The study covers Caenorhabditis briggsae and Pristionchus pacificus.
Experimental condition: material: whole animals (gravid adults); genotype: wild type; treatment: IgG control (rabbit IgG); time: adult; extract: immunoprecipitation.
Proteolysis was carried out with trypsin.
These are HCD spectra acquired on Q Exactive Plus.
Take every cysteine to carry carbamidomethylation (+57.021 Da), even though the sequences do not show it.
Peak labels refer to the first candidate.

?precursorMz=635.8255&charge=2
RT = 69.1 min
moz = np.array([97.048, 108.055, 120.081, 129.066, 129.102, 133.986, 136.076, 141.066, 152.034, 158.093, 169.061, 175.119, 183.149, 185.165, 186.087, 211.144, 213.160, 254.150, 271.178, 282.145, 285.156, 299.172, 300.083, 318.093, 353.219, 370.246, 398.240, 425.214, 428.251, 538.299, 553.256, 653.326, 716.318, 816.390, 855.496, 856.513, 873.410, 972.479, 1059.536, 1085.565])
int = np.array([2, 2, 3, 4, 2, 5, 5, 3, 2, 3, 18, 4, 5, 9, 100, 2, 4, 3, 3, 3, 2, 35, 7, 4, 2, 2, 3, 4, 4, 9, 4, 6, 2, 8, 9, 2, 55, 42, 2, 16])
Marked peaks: imm Y at 136.08 | a2 at 158.09 | b2-17 at 169.06 | y1 at 175.12 | internal-IV-28 at 185.17 | b2 at 186.09 | internal-IV at 213.16 | a3 at 271.18 | b3-17 at 282.15 | b3 at 299.17 | a4 at 370.25 | b4 at 398.24 | y3 at 425.21 | y4 at 538.30 | y5 at 653.33 | y6 at 816.39 | y7 at 873.41 | y8 at 972.48 | y9 at 1085.57
Ranked matches:
* GQIVGYDISYR - 99%
Modified residues: none
Precursor mass error: +0.9 ppm
Explained intensity: 83%
Bond coverage: 8 of 10
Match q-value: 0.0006
Taxon: Pristionchus pacificus
Measured neutral mass: 1269.636 Da